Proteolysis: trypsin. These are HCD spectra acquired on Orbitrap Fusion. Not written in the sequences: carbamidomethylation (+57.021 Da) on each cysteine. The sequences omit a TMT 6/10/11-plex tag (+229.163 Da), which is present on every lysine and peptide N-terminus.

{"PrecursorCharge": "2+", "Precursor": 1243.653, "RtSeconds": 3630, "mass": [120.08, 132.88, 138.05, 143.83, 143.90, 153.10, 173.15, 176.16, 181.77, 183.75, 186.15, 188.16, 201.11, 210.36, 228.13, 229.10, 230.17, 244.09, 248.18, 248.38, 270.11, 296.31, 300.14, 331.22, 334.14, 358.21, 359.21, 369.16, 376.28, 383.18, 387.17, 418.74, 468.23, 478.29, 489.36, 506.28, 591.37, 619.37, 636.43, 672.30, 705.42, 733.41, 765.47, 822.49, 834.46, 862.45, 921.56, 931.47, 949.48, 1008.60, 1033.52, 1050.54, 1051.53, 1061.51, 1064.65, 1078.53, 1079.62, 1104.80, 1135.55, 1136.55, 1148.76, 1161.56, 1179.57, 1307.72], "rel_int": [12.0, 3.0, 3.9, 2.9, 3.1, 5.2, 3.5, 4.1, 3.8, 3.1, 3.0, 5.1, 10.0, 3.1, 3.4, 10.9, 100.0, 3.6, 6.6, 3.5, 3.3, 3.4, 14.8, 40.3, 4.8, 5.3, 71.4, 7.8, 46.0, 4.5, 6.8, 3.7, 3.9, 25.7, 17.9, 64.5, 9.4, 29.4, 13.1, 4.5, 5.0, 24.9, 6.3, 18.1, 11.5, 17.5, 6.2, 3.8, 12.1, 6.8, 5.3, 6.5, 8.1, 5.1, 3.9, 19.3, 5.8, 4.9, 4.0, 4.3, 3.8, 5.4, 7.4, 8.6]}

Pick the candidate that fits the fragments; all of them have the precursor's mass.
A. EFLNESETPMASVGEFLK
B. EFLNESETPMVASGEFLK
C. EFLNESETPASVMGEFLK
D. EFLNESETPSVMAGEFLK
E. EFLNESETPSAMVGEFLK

The answer is A. b and y ions matched: 17 for A, 15 for B, 14 for C, 14 for D and 15 for E.

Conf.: almost certain, 99%
Assignments: imm. F (120.08) | internal PM-CO (201.11) | internal LN (228.13) | internal PM (229.10) | cleaved tag (230.17) | internal NE (244.09) | internal PMA (300.14) | a1 (331.22) | internal GEF (334.14) | b1 (359.21) | y1 (376.28) | internal PMAS (387.17) | a2 (478.29) | y2 (489.36) | b2 (506.28) | a3 (591.37) | b3 (619.37) | y3 (636.43) | a4 (705.42) | b4 (733.41) | y4 (765.47) | y5 (822.49) | a5 (834.46) | b5 (862.45) | y6 (921.56) | b6-H2O (931.47) | b6 (949.48) | y7 (1008.60) | a7 (1050.54) | a7 isotope (1051.53) | b7-NH3 (1061.51) | b7 (1078.53) | y8 (1079.62) | b8-H2O (1161.56) | b8 (1179.57) | y10 (1307.72)